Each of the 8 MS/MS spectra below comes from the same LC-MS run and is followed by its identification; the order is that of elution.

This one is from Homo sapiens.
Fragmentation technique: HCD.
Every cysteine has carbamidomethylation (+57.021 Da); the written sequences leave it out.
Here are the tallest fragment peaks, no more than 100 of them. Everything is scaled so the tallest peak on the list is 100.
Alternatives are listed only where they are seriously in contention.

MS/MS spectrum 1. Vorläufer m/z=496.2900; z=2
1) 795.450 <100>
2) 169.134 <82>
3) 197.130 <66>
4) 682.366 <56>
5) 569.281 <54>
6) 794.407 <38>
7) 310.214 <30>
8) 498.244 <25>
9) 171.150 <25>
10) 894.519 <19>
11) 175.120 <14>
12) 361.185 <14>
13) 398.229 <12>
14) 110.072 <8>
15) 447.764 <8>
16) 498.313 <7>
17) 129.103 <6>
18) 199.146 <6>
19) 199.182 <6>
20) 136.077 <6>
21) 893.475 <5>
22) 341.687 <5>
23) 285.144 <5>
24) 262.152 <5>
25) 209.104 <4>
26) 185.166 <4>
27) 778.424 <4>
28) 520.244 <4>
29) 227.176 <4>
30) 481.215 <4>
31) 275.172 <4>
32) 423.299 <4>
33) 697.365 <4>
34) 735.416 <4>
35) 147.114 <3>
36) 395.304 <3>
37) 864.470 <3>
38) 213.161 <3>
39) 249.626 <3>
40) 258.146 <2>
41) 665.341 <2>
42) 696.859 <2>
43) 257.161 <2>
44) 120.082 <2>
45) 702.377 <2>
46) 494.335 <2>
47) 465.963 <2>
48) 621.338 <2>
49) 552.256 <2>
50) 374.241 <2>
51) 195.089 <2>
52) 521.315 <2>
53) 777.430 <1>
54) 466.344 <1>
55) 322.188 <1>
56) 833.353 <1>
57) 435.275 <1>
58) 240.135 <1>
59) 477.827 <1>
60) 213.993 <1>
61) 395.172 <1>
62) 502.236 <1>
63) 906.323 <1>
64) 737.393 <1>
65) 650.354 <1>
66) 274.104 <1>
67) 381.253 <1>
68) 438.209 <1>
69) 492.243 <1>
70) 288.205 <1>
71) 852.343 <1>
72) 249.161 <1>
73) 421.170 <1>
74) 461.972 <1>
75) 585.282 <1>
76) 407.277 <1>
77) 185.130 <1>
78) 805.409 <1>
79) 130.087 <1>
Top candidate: PVLLAHGER (very strong)
Matched intensity: 77%
Ions assigned:
imm H 110.072
a2+ 169.134
y1+ 175.120
int. LA 185.130
int. VL-CO 185.166
int. HG 195.089
b2+ 197.130
int. LL-CO 199.182
int. AH 209.104
int. VL 213.161
int. LL 227.176
y4++ 249.626
y5++ 285.144
b3+ 310.214
int. LAH 322.188
y6++ 341.687
y3+ 361.185
int. AHGE 395.172
a4+ 395.304
y7++ 398.229
b4+ 423.299
int. LLAH 435.275
y8++ 447.764
a5+ 466.344
y4-NH3+ 481.215
b5+ 494.335
y4+ 498.244
y5-NH3+ 552.256
y5+ 569.281
y6-NH3+ 665.341
y6+ 682.366
y7-NH3+ 778.424
y7+ 795.450
y8+ 894.519
Likely also present: VVGSEFVQK [z=2] - y1+ 147.114, b2+ 199.146, y2+ 275.172, y3+ 374.241, y5+ 650.354, y7+ 794.407, y8+ 893.475

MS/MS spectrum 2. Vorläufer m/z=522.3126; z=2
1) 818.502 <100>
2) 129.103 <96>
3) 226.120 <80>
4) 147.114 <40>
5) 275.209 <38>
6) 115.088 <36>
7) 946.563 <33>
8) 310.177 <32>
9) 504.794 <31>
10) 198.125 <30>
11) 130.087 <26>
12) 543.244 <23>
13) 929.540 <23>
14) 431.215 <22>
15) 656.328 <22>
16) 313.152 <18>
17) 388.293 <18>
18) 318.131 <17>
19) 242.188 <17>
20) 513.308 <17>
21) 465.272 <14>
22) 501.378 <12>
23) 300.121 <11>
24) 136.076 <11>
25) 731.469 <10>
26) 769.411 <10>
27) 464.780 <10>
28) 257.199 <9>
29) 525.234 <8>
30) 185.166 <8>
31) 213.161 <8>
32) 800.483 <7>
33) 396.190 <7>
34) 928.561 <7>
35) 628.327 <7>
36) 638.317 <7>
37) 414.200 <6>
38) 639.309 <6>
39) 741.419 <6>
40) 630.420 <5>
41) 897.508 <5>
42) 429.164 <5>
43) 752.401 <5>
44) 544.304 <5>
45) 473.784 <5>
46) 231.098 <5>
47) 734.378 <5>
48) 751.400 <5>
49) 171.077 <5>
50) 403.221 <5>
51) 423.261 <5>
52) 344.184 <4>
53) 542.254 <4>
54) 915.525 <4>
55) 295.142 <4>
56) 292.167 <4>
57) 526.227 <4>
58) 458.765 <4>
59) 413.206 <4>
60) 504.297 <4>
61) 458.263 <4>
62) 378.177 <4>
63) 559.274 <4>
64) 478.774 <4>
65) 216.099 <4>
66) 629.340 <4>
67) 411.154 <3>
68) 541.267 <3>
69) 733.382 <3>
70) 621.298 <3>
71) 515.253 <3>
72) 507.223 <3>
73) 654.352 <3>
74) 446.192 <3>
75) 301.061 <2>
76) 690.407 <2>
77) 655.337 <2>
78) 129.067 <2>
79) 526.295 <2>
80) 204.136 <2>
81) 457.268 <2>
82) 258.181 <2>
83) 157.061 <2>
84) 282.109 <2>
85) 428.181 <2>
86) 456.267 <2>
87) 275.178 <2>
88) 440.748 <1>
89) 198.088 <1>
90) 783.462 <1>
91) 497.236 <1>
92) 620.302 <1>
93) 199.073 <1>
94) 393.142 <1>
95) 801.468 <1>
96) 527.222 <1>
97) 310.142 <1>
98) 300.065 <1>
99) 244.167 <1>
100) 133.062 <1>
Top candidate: PQSTEILKK (very strong)
Matched intensity: 73%
Ions assigned:
y1-H2O+ 129.103
y1-NH3+ 130.087
y1+ 147.114
int. QS-H2O 198.088
a2+ 198.125
int. QS 216.099
b2+ 226.120
int. TE 231.098
int. LK 242.188
y2-H2O+ 257.199
y2-NH3+ 258.181
y2+ 275.209
b3-H2O+ 295.142
int. STE-H2O 300.121
b3+ 313.152
int. STE 318.131
int. TEI 344.184
y3+ 388.293
b4-H2O+ 396.190
b4+ 414.200
int. STEI 431.215
b8-NH3++ 440.748
int. QSTE 446.192
int. TEIL 457.268
y8-H2O++ 464.780
y8-NH3++ 465.272
y8++ 473.784
y4+ 501.378
precursor-H2O++ 513.308
b5-H2O+ 525.234
b5+ 543.244
y5+ 630.420
b6-H2O+ 638.317
b6+ 656.328
y6+ 731.469
a7+ 741.419
b7-H2O+ 751.400
b7+ 769.411
y7-NH3+ 801.468
y7+ 818.502
b8+ 897.508
y8-NH3+ 929.540
y8+ 946.563

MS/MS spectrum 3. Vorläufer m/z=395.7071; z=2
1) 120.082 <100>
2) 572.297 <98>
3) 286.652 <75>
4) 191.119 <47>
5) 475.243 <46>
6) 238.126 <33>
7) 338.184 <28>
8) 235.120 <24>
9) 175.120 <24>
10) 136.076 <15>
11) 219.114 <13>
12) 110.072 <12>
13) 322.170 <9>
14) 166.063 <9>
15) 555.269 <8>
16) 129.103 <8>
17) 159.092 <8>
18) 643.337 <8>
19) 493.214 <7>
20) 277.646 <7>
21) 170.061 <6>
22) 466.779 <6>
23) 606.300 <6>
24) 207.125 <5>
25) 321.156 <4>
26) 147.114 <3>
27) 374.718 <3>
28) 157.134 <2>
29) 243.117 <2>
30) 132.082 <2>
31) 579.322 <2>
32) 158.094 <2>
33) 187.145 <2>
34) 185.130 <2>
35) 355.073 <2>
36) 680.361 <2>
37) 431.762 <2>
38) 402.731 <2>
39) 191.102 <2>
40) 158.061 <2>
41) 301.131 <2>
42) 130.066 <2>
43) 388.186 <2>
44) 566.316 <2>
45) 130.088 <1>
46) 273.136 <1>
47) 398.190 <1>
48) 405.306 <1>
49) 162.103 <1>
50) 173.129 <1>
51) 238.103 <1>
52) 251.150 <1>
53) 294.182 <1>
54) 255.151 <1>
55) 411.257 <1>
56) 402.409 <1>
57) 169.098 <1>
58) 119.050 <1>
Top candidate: FAPHYR (very strong)
Matched intensity: 79%
Ions assigned:
imm H 110.072
imm F 120.082
imm Y 136.076
y1-NH3+ 158.094
int. AP 169.098
y1+ 175.120
a2+ 191.119
int. PH-CO 207.125
b2+ 219.114
int. PH 235.120
int. HY-CO 273.136
y4++ 286.652
int. HY 301.131
y2-NH3+ 321.156
y5++ 322.170
y2+ 338.184
y3+ 475.243
y4-NH3+ 555.269
y4+ 572.297
y5+ 643.337

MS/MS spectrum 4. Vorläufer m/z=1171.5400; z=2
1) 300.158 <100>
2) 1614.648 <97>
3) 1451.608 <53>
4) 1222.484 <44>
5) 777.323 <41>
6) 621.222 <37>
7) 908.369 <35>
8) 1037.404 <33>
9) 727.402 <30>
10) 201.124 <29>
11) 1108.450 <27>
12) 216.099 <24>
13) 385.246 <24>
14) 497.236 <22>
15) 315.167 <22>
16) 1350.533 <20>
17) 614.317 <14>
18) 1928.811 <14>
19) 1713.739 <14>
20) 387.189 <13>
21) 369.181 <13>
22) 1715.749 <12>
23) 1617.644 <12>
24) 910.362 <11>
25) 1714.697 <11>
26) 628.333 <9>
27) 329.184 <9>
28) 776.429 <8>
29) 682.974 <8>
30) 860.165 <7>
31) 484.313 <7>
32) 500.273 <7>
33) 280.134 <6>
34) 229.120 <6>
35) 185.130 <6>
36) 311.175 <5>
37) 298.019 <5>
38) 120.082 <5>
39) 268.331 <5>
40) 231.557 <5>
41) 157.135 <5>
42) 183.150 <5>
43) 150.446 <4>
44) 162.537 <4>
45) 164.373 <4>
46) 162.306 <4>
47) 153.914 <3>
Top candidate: IADISQVYTQNAEM(+15.99)RPLGCC (strong)
Matched intensity: 18%
Ions assigned:
a2+ 157.135
b2+ 185.130
b3+ 300.158
b5+ 500.273
b6+ 628.333
b7+ 727.402

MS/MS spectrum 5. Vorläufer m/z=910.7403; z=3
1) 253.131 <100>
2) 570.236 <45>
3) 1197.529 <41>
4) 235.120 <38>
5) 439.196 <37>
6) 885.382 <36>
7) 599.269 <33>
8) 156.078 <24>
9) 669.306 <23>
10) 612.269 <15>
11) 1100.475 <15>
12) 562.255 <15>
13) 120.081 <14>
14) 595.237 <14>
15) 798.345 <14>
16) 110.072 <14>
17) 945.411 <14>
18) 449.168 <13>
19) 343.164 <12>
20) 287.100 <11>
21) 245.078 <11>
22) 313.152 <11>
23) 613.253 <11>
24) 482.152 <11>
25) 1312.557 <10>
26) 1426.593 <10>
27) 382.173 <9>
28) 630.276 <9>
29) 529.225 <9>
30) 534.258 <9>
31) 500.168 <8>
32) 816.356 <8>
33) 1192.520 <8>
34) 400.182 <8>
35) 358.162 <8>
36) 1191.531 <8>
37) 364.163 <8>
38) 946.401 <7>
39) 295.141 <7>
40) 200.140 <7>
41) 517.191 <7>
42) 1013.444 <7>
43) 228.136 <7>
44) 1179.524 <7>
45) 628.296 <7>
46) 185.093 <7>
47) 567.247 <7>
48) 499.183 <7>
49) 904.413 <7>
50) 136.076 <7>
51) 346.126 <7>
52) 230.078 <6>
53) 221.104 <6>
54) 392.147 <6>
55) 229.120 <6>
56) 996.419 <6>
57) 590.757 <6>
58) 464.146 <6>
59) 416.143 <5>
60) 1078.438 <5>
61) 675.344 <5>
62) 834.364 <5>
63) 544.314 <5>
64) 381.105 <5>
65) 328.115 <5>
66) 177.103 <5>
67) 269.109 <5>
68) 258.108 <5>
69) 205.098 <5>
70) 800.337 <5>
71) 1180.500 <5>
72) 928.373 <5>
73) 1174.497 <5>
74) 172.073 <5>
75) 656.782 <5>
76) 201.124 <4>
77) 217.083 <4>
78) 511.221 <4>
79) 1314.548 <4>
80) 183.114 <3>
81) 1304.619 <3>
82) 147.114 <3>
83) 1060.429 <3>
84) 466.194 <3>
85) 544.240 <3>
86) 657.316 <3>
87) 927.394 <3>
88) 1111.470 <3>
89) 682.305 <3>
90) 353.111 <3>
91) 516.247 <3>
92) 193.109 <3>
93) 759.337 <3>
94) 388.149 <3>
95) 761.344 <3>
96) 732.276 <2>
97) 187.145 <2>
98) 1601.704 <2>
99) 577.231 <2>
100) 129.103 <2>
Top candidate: GNDETIGFEDILNDPSQSEVMGEPH (very strong)
Matched intensity: 80%
Ions assigned:
imm H 110.072
imm F 120.081
y1+ 156.078
b2+ 172.073
int. GF-CO 177.103
int. PS 185.093
int. LN-CO 200.140
int. DI-CO 201.124
int. GF 205.098
int. SE 217.083
int. LN 228.136
int. DI 229.120
int. ND 230.078
y2-H2O+ 235.120
int. DE 245.078
y2+ 253.131
b3+ 287.100
int. PSQ-H2O 295.141
int. PSQ 313.152
int. DET-H2O 328.115
int. LND 343.164
int. DET 346.126
int. EDI 358.162
y3-H2O+ 364.163
y3+ 382.173
a4+ 388.149
int. FED 392.147
int. PSQS 400.182
b4+ 416.143
y4+ 439.196
int. GFED 449.168
b5-H2O+ 499.183
b5-NH3+ 500.168
b5+ 517.191
int. PSQSE 529.225
y5+ 570.236
y11-NH3++ 590.757
y11++ 599.269
b6-H2O+ 612.269
b6-NH3+ 613.253
int. PSQSEV 628.296
b6+ 630.276
y12++ 656.782
y6+ 669.306
y14-H2O++ 761.344
y7+ 798.345
b8-H2O+ 816.356
b8+ 834.364
y8+ 885.382
y9-NH3+ 996.419
y9+ 1013.444
b10-H2O+ 1060.429
b10+ 1078.438
y10+ 1100.475
b11-NH3+ 1174.497
y11-H2O+ 1179.524
y11-NH3+ 1180.500
b11+ 1191.531
y11+ 1197.529
b12+ 1304.619
y12+ 1312.557
y13+ 1426.593

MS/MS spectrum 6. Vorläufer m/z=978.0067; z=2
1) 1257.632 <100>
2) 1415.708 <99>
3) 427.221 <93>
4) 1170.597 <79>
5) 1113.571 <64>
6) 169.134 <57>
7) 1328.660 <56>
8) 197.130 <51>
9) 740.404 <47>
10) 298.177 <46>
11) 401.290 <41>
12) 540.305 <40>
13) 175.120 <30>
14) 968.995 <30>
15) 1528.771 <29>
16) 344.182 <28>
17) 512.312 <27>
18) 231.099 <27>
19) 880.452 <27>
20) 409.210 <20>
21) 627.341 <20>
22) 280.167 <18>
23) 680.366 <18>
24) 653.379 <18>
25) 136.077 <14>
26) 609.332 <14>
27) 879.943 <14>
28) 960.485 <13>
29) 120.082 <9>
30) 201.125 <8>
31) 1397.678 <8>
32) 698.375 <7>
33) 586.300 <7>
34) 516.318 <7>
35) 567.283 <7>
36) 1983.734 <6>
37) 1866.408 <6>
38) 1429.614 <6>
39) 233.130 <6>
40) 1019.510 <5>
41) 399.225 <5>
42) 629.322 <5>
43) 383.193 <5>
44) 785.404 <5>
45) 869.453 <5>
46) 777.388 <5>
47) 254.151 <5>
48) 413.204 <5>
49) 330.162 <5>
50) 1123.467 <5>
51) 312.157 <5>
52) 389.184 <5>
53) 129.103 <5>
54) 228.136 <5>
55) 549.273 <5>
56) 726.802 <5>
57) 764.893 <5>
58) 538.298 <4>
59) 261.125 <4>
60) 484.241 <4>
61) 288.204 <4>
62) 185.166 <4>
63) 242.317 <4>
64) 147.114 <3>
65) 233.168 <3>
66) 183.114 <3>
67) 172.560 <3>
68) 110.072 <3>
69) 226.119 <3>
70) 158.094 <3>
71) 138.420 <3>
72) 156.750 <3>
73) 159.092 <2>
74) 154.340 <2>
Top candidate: PVTELSASGPFESHDLLR (very strong)
Matched intensity: 88%
Ions assigned:
imm H 110.072
imm F 120.082
y1-NH3+ 158.094
a2+ 169.134
y1+ 175.120
int. VT-H2O 183.114
b2+ 197.130
int. VT 201.125
int. TE 231.099
b3-H2O+ 280.167
y2+ 288.204
b3+ 298.177
int. TEL 344.182
int. SGPF 389.184
a4+ 399.225
y3+ 401.290
b4-H2O+ 409.210
b4+ 427.221
a5+ 512.312
y4+ 516.318
b5+ 540.305
b6-H2O+ 609.332
b6+ 627.341
y11++ 629.322
y5+ 653.379
b7-H2O+ 680.366
b7+ 698.375
y6+ 740.404
y14++ 764.893
b8+ 785.404
y7+ 869.453
y16++ 879.943
y16++ isotope 880.452
precursor-H2O++ 968.995
y9+ 1113.571
y10+ 1170.597
y11+ 1257.632
y12+ 1328.660
y13-H2O+ 1397.678
y13+ 1415.708
y14+ 1528.771

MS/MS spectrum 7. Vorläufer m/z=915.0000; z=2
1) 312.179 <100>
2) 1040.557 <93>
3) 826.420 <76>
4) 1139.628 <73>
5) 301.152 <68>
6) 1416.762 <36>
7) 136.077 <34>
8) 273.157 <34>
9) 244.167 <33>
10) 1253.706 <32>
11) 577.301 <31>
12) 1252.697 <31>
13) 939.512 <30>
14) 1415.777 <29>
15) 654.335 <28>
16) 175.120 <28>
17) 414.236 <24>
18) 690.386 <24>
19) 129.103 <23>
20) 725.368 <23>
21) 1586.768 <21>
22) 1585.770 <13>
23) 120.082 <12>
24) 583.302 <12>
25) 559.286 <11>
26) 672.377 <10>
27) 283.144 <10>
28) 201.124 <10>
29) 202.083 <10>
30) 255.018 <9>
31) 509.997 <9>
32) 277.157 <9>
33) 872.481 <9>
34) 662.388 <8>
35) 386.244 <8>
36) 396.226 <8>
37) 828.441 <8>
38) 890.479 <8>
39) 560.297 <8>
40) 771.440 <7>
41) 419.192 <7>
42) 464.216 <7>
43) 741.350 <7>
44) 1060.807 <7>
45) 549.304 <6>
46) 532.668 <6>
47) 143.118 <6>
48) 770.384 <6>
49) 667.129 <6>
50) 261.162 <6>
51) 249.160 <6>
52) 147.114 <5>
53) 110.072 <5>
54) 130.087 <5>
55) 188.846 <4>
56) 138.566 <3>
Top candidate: SGGVIYLVTITAAGVDHR (strong)
Matched intensity: 77%
Ions assigned:
imm H 110.072
imm Y 136.077
y1+ 175.120
int. VT 201.124
b3+ 202.083
int. IY-CO 249.160
a4+ 273.157
int. IY 277.157
b4-H2O+ 283.144
b4+ 301.152
y2+ 312.179
a5+ 386.244
b5-H2O+ 396.226
b5+ 414.236
a6+ 549.304
b6-H2O+ 559.286
b6+ 577.301
y5+ 583.302
y6+ 654.335
a7+ 662.388
b7-H2O+ 672.377
b7+ 690.386
y7+ 725.368
b8-H2O+ 771.440
y8+ 826.420
y9+ 939.512
y10+ 1040.557
y11+ 1139.628
y12+ 1252.697
y12+ isotope 1253.706
y13+ 1415.777

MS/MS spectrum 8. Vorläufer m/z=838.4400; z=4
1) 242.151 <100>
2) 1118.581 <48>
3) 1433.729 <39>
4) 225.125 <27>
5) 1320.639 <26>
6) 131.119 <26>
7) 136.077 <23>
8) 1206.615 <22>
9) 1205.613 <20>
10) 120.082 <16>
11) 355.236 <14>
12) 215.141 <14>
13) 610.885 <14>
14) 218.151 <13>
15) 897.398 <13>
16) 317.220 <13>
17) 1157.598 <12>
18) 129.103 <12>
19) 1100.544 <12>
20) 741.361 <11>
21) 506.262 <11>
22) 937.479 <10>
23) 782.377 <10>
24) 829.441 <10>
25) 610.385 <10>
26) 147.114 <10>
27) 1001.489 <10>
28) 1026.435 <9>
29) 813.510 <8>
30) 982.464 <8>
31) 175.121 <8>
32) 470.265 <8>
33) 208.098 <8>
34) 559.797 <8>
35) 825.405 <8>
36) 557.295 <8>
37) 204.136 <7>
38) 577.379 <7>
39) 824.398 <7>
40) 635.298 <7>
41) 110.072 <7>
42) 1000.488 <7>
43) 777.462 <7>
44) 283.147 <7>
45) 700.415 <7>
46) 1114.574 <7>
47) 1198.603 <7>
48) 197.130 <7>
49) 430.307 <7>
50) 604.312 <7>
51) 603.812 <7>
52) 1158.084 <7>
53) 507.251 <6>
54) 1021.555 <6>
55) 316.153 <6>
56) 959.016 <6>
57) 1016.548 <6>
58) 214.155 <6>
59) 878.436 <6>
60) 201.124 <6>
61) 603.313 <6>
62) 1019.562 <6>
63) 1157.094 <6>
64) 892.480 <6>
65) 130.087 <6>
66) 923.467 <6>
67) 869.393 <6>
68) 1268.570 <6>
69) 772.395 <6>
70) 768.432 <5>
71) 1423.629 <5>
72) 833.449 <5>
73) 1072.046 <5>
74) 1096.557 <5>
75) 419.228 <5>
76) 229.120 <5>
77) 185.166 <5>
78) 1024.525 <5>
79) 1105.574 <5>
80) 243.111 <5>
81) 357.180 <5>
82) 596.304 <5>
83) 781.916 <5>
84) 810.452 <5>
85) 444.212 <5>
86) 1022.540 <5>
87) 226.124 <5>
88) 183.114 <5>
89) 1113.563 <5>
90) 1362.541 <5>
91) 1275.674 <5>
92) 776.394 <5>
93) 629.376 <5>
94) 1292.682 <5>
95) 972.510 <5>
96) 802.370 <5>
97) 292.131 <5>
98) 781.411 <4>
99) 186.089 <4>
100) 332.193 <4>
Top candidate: (+43.01)-SLSYSRISLADIAQKLQLDSPEDAEFIVAK (strong)
Matched intensity: 37%
Ions assigned:
imm F 120.082
y1-H2O+ 129.103
y1-NH3+ 130.087
imm Y 136.077
y1+ 147.114
y2-NH3+ 201.124
y2+ 218.151
b2-H2O+ 226.124
int. LDS 316.153
y3+ 317.220
int. LQL 355.236
int. QLD 357.180
y4+ 430.307
int. QLDS 444.212
int. LQLD 470.265
y10++ 559.797
y5+ 577.379
y11++ 603.313
y11++ isotope 603.812
y11++ 2nd isotope 604.312
y14-H2O++ 772.395
y7+ 777.462
y8+ 892.480
b8+ 937.479
y10+ 1118.581
y11+ 1205.613
y11+ isotope 1206.615
y12+ 1320.639
y13+ 1433.729